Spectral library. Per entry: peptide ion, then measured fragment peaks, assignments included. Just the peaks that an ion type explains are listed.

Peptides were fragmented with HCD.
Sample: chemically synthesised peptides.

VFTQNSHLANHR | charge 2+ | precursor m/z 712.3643
101.0707	7	imm Q
110.0704	39	imm H
120.0809	84	imm F
175.1189	84	y1
219.1490	100	a2
225.0963	16	internal-SH
230.1118	27	internal-TQ
247.1434	59	b2
249.1225	17	internal-FT
312.1773	32	y2
348.1878	13	b3
426.2188	34	y3
474.7411	15	y8++
497.2583	95	y4
530.2579	15	y9-NH3++
572.2852	12	b5-H2O
580.7852	17	y10-NH3++
589.2986	20	y10++
593.3138	14	y5-NH3
610.3433	71	y5
747.3980	57	y6
816.4178	21	y7-H2O
834.4278	59	y7
931.4415	22	y8-NH3
948.4764	67	y8
1059.5067	13	y9-NH3
1076.5336	27	y9
1177.5764	43	y10
Match probability: 99%

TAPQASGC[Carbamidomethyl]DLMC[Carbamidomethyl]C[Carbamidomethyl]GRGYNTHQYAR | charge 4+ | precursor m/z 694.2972
110.0705	2	imm H
145.0969	6	a2
173.0916	5	b2
297.1549	7	internal-APQ
337.6715	2	y5++
384.1854	2	internal-PQAS
409.2181	3	y3
537.2808	5	y4
629.6117	4	y15+++
651.2756	67	y22++++
651.5261	95	y22++++ isotope
651.7761	100	y22++++ 2nd isotope
661.8162	2	y11++
674.3315	3	y5
721.2961	3	y17+++
740.3026	8	y18+++
741.8390	4	y12++
769.3163	11	y19+++
792.9944	20	y20+++
821.8515	14	y13++
835.6801	2	y21+++
868.0346	10	y22+++
887.3691	14	y14++
943.9146	7	y15++
1001.4247	8	b10
1109.9491	3	y18++
1153.4784	4	y19++
1188.9978	4	y20++
Match probability: 99%

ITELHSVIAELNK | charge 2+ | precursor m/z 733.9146
110.0715	38	imm H
129.1024	81	y1-H2O
130.0864	20	y1-NH3
147.1131	43	y1
187.1442	25	a2
197.1285	47	b2-H2O
215.1391	37	b2
225.0987	11	internal-HS
231.0975	12	internal-TE
244.1292	34	y2-NH3
251.1505	18	internal-LH
261.1559	100	y2
314.1712	11	internal-IAE
326.1710	88	b3-H2O
344.1816	58	b3
374.2399	52	y3
380.1930	11	internal-ELH
437.2530	13	y8++
457.2662	11	b4
481.2407	13	internal-TELH
496.7807	20	y9-H2O++
503.2830	24	y4
505.7855	69	y9++
553.3214	11	y10-H2O++
562.3270	24	y10++
566.3312	39	a5
574.3199	46	y5
594.3249	44	b5
617.8442	17	y11-H2O++
626.8483	23	y11++
663.3487	18	b6-H2O
668.3663	12	y12-H2O++
677.3724	48	y12++
681.3575	38	b6
687.4040	38	y6
724.9099	31	precursor-H2O++
725.4094	33	precursor-H2O++ isotope
762.4156	39	b7-H2O
780.4255	44	b7
786.4725	29	y7
873.5048	99	y8
893.5098	37	b8
964.5499	28	b9
1010.5646	76	y9
1093.5895	56	b10
1123.6489	14	y10
1206.6736	14	b11
1252.6863	13	y11
Match probability: 99%

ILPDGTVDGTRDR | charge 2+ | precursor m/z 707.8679
175.1189	15	y1
199.1805	11	a2
227.1764	6	b2
430.2041	3	internal-DGTR
479.7407	2	y9-H2O++
488.7440	94	y9++
585.2519	14	internal-PDGTVD
585.7817	5	y11-H2O++
586.2712	19	y11-NH3++
594.7838	100	y11++
604.3163	28	y5
642.8160	1	y12-NH3++
643.3206	1	y12-NH3++ isotope
651.3220	8	y12++
698.8631	23	precursor-H2O++
702.3193	2	y6-NH3
719.3405	1	y6
811.4200	10	b8
1188.5590	5	y11
1240.6217	11	b12
Match probability: 99%

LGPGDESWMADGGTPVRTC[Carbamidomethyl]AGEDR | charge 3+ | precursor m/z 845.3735
127.0856	11	internal-GP-CO
155.0806	11	internal-GP
159.0910	6	imm W
175.1190	42	y1
212.1009	9	internal-GPG
217.0801	5	internal-ES
258.1093	6	internal-AGE
270.1083	33	internal-PGD
274.1199	6	internal-SW
290.1456	19	y2
327.1284	16	internal-GPGD
399.1489	14	internal-PGDE
572.2653	7	y10-NH3++
580.7766	7	y10++
659.8077	6	y12++
679.3229	5	y13-H2O++
688.3232	100	y13++
745.8312	15	y14++
781.3542	32	y15++
788.6699	11	y22+++
808.3188	7	y7
939.9120	30	y17++
974.4337	5	y18-H2O++
983.4330	39	y18++
983.9309	55	y18++ isotope
1038.9421	5	y19-H2O++
1039.4486	9	y19-NH3++
1047.9440	23	y19++
1105.4640	9	y20++
1133.9873	24	y21++
1143.5211	9	y10-NH3
1182.5009	6	y22++
Match probability: 99%